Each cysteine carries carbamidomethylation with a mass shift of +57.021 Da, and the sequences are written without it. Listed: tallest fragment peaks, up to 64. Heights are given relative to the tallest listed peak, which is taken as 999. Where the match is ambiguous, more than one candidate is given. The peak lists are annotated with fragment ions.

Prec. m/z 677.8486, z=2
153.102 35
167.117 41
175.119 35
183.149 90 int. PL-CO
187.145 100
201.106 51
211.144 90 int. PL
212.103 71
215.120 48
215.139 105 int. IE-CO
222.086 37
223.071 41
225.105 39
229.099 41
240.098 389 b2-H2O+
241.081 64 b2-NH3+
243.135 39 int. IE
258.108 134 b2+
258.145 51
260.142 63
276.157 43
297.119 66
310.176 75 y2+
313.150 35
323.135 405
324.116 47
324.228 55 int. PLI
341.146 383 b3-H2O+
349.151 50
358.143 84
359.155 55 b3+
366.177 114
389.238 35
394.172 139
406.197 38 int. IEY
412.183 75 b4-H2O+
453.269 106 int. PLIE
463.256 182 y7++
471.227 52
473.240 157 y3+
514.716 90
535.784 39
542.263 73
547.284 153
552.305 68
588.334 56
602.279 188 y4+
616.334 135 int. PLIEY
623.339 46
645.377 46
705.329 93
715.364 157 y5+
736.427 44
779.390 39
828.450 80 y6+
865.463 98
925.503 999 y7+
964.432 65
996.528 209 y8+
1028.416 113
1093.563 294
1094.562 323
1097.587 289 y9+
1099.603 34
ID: EQTAPLIEYYK
Confidence: confident, 99%
Also possible: none in contention
Modifications: none; Precursor error: +0.7 ppm; Matched intensity: 55%; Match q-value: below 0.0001; Source protein: Adenylate kinase (adk, O66490); Residues: 167-177; Measured neutral mass: 1353.683 Da

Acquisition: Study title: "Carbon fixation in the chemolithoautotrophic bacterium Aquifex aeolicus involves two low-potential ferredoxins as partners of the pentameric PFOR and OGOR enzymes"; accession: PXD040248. The biological material was derived from Aquifex aeolicus. Conditions of this sample: strain: VF5; material: cells; medium: SME mineral medium with thiosulfate under H2/CO2; time: late exponential phase; extract: total protein extract (5% SDS), S-Trap digestion. The peptides result from digestion with trypsin. The instrument in this experiment was Q Exactive; ions were fragmented by HCD.